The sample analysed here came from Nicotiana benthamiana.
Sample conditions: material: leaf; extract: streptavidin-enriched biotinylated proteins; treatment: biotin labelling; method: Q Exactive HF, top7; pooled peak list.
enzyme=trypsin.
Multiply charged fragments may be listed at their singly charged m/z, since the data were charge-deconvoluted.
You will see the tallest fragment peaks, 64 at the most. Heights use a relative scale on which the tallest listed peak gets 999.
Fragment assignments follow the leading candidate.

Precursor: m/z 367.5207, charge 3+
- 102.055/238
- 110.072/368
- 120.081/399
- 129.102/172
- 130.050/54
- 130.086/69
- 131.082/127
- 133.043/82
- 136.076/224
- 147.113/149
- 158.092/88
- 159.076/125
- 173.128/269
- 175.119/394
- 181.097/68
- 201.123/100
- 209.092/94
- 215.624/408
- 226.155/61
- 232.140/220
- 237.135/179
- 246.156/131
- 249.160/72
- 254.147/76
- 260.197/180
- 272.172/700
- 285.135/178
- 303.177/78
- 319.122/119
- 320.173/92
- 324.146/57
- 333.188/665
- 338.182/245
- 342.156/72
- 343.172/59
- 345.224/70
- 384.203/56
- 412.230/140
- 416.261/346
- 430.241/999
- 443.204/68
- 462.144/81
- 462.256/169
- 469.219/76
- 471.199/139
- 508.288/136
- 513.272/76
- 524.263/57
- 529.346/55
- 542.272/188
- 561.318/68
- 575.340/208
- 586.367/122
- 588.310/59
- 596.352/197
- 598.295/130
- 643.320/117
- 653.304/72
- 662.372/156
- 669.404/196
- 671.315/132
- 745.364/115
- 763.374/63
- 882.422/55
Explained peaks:
102.06	imm(E)
110.07	imm(H)
120.08	imm(F)
131.08	internal SA-CO
158.09	y1-NH3
159.08	internal SA
173.13	a2
175.12	y1
201.12	b2
215.62	y4++
237.14	internal VH
246.16	y2
285.14	internal HF
320.17	b3-H2O
333.19	y3
338.18	b3
342.16	internal HFG
384.20	internal VHF
412.23	y4-H2O
430.24	y4
471.20	internal HFGE
524.26	b5-H2O
542.27	b5
598.30	y6-H2O
643.32	a6
653.30	b6-H2O
671.32	b6
745.36	y7-H2O
763.37	y7
882.42	y8-H2O
Rank 1: TVHFGEPSAR
Estimated confidence: 0.99
Could also be: none
Chemical formula: C48H73N15O15; Calculated monoisotopic mass: 1099.5411 Da; Share of listed intensity explained: 58%; Measured neutral mass: 1099.540 Da; Stretches of unproven order: T1-V2, F4-G5